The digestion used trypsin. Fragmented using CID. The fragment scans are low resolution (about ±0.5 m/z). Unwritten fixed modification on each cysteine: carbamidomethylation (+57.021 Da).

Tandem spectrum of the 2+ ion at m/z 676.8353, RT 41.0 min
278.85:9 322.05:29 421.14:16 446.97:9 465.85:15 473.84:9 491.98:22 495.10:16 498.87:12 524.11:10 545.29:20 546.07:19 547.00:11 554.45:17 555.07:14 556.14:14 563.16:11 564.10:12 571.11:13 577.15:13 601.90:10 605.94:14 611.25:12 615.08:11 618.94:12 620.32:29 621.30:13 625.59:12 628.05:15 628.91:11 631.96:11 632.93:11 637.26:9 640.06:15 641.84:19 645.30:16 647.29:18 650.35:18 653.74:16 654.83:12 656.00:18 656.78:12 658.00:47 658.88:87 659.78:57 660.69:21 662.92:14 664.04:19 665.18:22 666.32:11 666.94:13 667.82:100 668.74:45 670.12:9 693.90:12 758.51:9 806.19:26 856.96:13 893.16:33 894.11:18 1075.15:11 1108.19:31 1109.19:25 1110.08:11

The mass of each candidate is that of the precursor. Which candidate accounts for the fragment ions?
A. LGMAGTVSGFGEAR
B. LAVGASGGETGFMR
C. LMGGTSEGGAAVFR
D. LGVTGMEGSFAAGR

Answer: C
Matched b and y ions: 1 for A, 4 for B, 11 for C and 3 for D.

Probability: 99%
Fragment matches:
322.05: y2
421.14: y3
491.98: y4
563.16: y5
620.32: y6 or y13^2+
658.00: b7-H2O
667.82: p-H2O^2+
806.19: y8
893.16: y9
894.11: y9 iso1
1108.19: y12
1109.19: y12 iso1